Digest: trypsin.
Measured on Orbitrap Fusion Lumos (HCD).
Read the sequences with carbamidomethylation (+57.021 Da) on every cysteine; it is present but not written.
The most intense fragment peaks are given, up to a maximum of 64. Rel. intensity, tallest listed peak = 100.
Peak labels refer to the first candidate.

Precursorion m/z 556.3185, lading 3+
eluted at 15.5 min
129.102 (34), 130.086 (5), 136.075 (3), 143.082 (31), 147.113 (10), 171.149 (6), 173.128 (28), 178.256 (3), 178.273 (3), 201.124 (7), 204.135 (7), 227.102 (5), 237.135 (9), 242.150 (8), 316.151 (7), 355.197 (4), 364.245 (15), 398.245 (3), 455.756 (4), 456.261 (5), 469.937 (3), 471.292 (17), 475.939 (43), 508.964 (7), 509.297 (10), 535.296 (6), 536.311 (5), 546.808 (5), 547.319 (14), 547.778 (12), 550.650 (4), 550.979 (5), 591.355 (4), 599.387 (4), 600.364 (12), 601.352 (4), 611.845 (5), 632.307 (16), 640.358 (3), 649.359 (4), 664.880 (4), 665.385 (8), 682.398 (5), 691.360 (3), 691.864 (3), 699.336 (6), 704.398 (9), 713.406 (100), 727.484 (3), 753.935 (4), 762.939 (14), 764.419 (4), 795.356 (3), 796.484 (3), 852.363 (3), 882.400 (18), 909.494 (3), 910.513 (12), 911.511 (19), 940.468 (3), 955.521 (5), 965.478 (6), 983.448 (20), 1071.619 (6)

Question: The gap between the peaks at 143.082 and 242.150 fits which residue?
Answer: Gap 99.068: valine (V), residue mass 99.068.

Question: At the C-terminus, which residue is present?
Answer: The residue is lysine (K).

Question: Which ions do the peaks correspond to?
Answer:
ion	m/z
y1	147.113
y2	204.135
y5	471.292
y6	599.387
y7	727.484
y7++	364.245
y11	1071.619
y11++	536.311
y12++	600.364
y13++	664.880
y14++	713.406
y14+++	475.939
y15++	762.939
y15+++	508.964
b1	143.082
b2	242.150
b9	940.468
y1-H2O	129.102
y1-NH3	130.086
y12-H2O++	591.355
y14-H2O++	704.398
y15-H2O++	753.935
p-NH3+++	550.650
PE internal	227.102
PEK internal	355.197
y15+++ isotope	509.297
p-NH3+++ isotope	550.979

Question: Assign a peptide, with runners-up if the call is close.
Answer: (+43.01)-VVPEKGTADKKPAVGK [fairly confident]